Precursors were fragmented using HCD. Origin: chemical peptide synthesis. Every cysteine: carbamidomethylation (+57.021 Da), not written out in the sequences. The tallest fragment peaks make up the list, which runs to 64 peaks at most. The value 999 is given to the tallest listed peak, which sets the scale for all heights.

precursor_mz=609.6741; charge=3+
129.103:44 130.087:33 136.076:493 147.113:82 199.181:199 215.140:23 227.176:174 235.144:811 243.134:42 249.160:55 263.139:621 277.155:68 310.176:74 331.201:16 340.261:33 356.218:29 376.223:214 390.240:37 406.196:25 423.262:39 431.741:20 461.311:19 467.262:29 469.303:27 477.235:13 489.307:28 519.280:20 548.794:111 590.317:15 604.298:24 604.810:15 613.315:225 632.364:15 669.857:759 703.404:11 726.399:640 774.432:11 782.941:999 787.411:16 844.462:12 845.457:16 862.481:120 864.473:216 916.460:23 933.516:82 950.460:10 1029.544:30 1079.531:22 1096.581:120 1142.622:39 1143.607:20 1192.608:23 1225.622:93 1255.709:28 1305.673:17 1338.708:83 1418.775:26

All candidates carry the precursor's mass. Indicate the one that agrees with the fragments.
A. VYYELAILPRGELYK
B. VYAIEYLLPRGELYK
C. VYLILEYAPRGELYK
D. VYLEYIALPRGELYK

C.

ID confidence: 99%
Explained peaks: 129.103: y_1-H2O; 130.087: y_1-NH3; 136.076: imm. Y; 147.113: y_1; 199.181: int(LI-CO); 215.140: int(LE-CO); 227.176: int(LI); 235.144: a_2; 243.134: int(LE); 249.160: int(YL-CO); 263.139: b_2; 277.155: int(YL); 310.176: y_2; 340.261: int(LIL); 356.218: int(ILE); 376.223: b_3; 390.240: int(YLI); 406.196: int(LEY); 423.262: y_3; 431.741: y_7²⁺; 461.311: a_4; 467.262: y_8²⁺; 469.303: int(LILE); 477.235: int(LEYA); 489.307: b_4; 519.280: int(ILEY); 548.794: y_9²⁺; 613.315: y_10²⁺; 669.857: y_11²⁺; 726.399: y_12²⁺; 774.432: y_13-NH3²⁺; 782.941: y_13²⁺; 844.462: y_7-H2O; 845.457: y_7-NH3; 862.481: y_7; 864.473: y_14²⁺; 933.516: y_8; 1096.581: y_9; 1225.622: y_10; 1338.708: y_11